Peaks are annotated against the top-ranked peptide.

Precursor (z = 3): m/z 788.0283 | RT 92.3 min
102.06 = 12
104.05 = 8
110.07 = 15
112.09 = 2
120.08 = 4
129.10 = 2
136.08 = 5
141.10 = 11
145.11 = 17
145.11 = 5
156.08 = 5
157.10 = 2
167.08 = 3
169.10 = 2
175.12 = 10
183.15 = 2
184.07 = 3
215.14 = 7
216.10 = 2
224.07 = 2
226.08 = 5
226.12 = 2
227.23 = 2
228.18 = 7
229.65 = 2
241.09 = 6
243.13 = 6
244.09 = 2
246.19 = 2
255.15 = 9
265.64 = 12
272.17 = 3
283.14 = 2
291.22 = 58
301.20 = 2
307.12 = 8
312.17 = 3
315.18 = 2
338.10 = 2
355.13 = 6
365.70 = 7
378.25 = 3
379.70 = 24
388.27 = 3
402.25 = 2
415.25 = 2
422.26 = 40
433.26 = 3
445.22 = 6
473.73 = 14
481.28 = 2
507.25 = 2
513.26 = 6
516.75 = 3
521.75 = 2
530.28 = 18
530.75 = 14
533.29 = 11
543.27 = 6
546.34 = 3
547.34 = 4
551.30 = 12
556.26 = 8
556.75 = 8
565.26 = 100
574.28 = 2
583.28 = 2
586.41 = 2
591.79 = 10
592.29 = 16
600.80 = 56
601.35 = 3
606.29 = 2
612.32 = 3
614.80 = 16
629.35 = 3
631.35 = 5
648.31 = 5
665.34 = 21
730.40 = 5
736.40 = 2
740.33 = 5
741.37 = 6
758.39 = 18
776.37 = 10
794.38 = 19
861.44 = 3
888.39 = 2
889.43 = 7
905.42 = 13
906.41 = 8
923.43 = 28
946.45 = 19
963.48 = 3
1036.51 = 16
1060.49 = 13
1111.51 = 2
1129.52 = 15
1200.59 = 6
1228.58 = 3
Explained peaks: 291.22 [y1 +K(+144.10)]; 422.26 [y2 +M]; 551.30 [y3 +E]; 665.34 [y4 +N]; 794.38 [y5 +E]; 923.43 [y6 +E]; 1036.51 [y7 +I]; 415.25 [b2 +(+144.10)-NR]; 530.28 [b3 +D]; 265.64 [b3++]; 629.35 [b4 +V]; 315.18 [b4++]; 758.39 [b5 +E]; 379.70 [b5++]; 889.43 [b6 +M]; 445.22 [b6++]; 946.45 [b7 +G]; 473.73 [b7++]; 1060.49 [b8 +N]; 530.75 [b8++]; 533.29 [y3-H2O]; 648.31 [y4-NH3]; 776.37 [y5-H2O]; 905.42 [y6-H2O]; 513.26 [b3-NH3]; 612.32 [b4-NH3]; 741.37 [b5-NH3]; 521.75 [b8-H2O++]; 1129.52 [b9-H3PO4]; 565.26 [b9-H3PO4++]; 1228.58 [b10-H3PO4]; 614.80 [b10-H3PO4++]; 730.40 [a5]; 861.44 [a6]; 215.14 [IE-CO internal]; 216.10 [EN-CO internal]; 226.08 [EN-H2O internal]; 243.13 [IE internal]; 244.09 [EN internal]; 102.06 [imm. E]; 104.05 [imm. M]; 112.09 [imm. R-NH3]; 145.11 [whole tag]
ID: (+144.10)-NRDVEMGNS(+79.97)VIEENEMK(+144.10), probability 99%
Precursor error: +1.9 ppm; Share of listed intensity explained: 66%; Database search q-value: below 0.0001; Protein: Excitatory amino acid transporter 1 (Slc1a3, P56564); Taxon: Mus musculus; Stretches of unproven order: N1-R2, S9-V10

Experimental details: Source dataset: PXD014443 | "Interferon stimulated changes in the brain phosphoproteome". Source species: Mus musculus. Sample details: material: primary astrocytes; extract: singly phosphorylated peptides; fraction: 2. The proteins had been digested by trypsin. Run on Q Exactive.